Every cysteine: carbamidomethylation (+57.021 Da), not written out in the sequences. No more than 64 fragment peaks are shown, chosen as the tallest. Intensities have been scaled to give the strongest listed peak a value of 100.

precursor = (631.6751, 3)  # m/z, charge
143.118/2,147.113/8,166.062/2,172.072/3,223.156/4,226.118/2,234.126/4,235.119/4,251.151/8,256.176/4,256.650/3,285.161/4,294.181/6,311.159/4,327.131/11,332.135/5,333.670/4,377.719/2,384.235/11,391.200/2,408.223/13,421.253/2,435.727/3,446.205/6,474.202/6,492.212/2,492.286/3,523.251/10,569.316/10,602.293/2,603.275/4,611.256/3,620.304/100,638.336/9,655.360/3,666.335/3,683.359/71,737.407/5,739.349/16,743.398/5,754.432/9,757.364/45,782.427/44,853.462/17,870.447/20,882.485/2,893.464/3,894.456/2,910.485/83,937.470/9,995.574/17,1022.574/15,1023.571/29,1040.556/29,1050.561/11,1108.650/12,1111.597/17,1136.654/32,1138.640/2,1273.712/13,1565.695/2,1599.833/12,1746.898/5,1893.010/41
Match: RVQQGNVAGILHPDNFK
Reliability: 99%
Next best: none
Calculated monoisotopic mass: 1892.0017 Da; Mass error: +0.9 ppm; Stretches of unproven order: R1-V2
Annotation: {"y1+": 147.11, "int(GN)": 172.07, "int(LH-CO)": 223.16, "int(HP)": 235.12, "int(LH)": 251.15, "b2+": 256.18, "b4++": 256.65, "b5++": 285.16, "y2+": 294.18, "int(PDN)": 327.13, "b6-NH3++": 333.67, "b3+": 384.24, "y3-NH3+": 391.20, "y3+": 408.22, "int(GILH)": 421.25, "y7++": 435.73, "y4+": 523.25, "b5+": 569.32, "y5-H2O+": 602.29, "y5-NH3+": 603.28, "y5+": 620.30, "a6+": 655.36, "b6-NH3+": 666.34, "b6+": 683.36, "y6-H2O+": 739.35, "b14++": 743.40, "a7+": 754.43, "y6+": 757.36, "b7+": 782.43, "b8+": 853.46, "y7+": 870.45, "a9+": 882.49, "b9-NH3+": 893.46, "b9+": 910.49, "a10+": 995.57, "b10+": 1023.57, "y9+": 1040.56, "y10+": 1111.60, "b11+": 1136.65, "b12+": 1273.71, "b15+": 1599.83, "b16+": 1746.90, "precursor+": 1893.01}

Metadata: Sample: Verticillium dahliae JR2. The protease used was trypsin. For these measurements the instrument was Q Exactive HF. Peaks come from MaxQuant's processed lists, in which most multiply charged fragments are given as 1+.